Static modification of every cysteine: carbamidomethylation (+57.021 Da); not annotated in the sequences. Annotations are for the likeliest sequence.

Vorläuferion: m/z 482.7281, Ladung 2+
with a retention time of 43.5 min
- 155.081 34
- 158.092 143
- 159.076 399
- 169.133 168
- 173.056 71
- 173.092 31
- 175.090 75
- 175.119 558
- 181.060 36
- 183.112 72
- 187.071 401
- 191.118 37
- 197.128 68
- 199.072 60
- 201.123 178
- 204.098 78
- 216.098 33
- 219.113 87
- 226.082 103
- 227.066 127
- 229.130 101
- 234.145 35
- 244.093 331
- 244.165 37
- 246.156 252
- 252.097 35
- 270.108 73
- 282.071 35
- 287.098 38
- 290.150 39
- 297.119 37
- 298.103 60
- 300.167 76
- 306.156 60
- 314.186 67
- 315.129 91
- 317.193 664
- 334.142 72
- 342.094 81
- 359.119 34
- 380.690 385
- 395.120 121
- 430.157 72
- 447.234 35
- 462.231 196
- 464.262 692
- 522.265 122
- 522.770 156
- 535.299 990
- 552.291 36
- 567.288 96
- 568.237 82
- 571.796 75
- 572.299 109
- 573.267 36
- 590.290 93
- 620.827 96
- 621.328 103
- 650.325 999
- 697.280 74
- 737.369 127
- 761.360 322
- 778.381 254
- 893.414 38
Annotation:
y1 +R 175.119
y2 +A 246.156
y3 +A 317.193
y4 +F 464.262
y5 +A 535.299
y6 +D 650.325
y7 +Q 778.381
y8 +D 893.414
b2 +AD 187.071
b3 +Q 315.129
b4 +D 430.157
y1-17 158.092
y2-17 229.130
y3-17 300.167
y4-17 447.234
y7-17 761.360
y7-18^2 380.690
b3-18 297.119
b3-17 298.103
a2 159.076
int(AF-28) 191.118
int(DQ-28) 216.098
int(AF) 219.113
int(DQ) 244.093
int(AFA) 290.150
int(DAF) 334.142
int(DQD) 359.119
Rank 1: ADQDAFAAR
Confidence in the match: 99%
Elemental formula: C40H61N13O15 | Precursor mass error: +0.7 ppm | Backbone bonds with an ion: 8 of 8 | From protein: Beta-ketoadipyl-CoA thiolase (SPO0758, Q5LVE4) | Location: 178-186 | Species: Ruegeria pomeroyi | Observed mass: 963.442 Da

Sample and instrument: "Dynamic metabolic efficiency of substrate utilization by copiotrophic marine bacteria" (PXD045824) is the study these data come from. The study covers Alteromonas macleodii and Ruegeria pomeroyi DSS-3. The sample: strain: DSS-3; material: cells; medium: acetate. Peptides were produced with trypsin as the protease. Spectra from Orbitrap Fusion.